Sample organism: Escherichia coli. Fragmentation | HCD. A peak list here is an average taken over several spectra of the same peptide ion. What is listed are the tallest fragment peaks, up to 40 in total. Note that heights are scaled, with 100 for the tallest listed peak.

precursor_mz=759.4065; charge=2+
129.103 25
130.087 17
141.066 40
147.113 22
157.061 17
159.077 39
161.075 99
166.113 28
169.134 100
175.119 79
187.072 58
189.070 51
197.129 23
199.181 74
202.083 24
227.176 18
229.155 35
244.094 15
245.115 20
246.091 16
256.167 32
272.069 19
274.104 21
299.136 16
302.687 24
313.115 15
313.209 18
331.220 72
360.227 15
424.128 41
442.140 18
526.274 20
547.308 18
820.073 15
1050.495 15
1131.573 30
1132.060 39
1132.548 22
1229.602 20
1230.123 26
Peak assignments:
* 199.181 = a2+
* 129.103 = y1-H2O+
* 147.113 = y1+
* 227.176 = b2+
* 547.308 = y5+
* 130.087 = y1-NH3+
Matches:
* LIDQ(+15.99)ATAEIVETAK: weak, 60%